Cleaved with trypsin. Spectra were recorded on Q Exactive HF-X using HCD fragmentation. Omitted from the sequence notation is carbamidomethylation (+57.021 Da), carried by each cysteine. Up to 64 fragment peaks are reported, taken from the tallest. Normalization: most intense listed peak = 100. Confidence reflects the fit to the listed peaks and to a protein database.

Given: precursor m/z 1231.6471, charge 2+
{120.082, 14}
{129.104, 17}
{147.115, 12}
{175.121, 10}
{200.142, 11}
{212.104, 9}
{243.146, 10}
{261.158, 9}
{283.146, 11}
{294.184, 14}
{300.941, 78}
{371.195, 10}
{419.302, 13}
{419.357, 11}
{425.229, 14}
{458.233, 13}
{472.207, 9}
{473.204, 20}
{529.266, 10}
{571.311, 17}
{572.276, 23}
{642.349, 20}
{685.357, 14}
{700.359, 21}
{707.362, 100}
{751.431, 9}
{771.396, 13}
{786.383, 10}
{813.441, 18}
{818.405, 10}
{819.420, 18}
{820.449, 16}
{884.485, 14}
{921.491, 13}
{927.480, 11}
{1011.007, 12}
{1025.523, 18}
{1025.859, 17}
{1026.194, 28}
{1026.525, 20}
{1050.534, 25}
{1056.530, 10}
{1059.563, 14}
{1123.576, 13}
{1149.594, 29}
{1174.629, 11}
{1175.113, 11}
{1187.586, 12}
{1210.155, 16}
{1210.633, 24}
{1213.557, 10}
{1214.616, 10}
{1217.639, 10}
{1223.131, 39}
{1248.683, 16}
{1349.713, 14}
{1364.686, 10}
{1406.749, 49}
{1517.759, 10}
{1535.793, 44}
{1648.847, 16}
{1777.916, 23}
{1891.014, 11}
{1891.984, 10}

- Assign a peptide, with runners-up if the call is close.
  {"(+43.01)-AKDDVIEIEGTVVETLPNAMFK": "85%"}

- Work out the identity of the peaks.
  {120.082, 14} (imm(F))
{129.104, 17} (y(1)-H2O)
{147.115, 12} (y(1))
{175.121, 10} (unassigned)
{200.142, 11} (unassigned)
{212.104, 9} (internal PN)
{243.146, 10} (b(2))
{261.158, 9} (unassigned)
{283.146, 11} (internal PNA)
{294.184, 14} (y(2))
{300.941, 78} (unassigned)
{371.195, 10} (unassigned)
{419.302, 13} (unassigned)
{419.357, 11} (unassigned)
{425.229, 14} (y(3))
{458.233, 13} (internal KDDV)
{472.207, 9} (unassigned)
{473.204, 20} (b(4))
{529.266, 10} (unassigned)
{571.311, 17} (unassigned)
{572.276, 23} (b(5))
{642.349, 20} (unassigned)
{685.357, 14} (b(6))
{700.359, 21} (unassigned)
{707.362, 100} (y(6))
{751.431, 9} (unassigned)
{771.396, 13} (b(14)++)
{786.383, 10} (unassigned)
{813.441, 18} (unassigned)
{818.405, 10} (unassigned)
{819.420, 18} (unassigned)
{820.449, 16} (y(7))
{884.485, 14} (unassigned)
{921.491, 13} (y(8))
{927.480, 11} (b(8))
{1011.007, 12} (b(19)-NH3++)
{1025.523, 18} (unassigned)
{1025.859, 17} (unassigned)
{1026.194, 28} (unassigned)
{1026.525, 20} (unassigned)
{1050.534, 25} (y(9))
{1056.530, 10} (b(9))
{1059.563, 14} (unassigned)
{1123.576, 13} (unassigned)
{1149.594, 29} (y(10))
{1174.629, 11} (y(21)++)
{1175.113, 11} (unassigned)
{1187.586, 12} (unassigned)
{1210.155, 16} (unassigned)
{1210.633, 24} (unassigned)
{1213.557, 10} (unassigned)
{1214.616, 10} (b(11))
{1217.639, 10} (unassigned)
{1223.131, 39} (parent-NH3++)
{1248.683, 16} (y(11))
{1349.713, 14} (y(12))
{1364.686, 10} (unassigned)
{1406.749, 49} (y(13))
{1517.759, 10} (y(14)-H2O)
{1535.793, 44} (y(14))
{1648.847, 16} (y(15))
{1777.916, 23} (y(16))
{1891.014, 11} (y(17))
{1891.984, 10} (unassigned)

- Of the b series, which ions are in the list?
  b2, b4, b5, b6, b8, b9, b11 and b14.

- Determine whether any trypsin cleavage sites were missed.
  n = 1; after K2.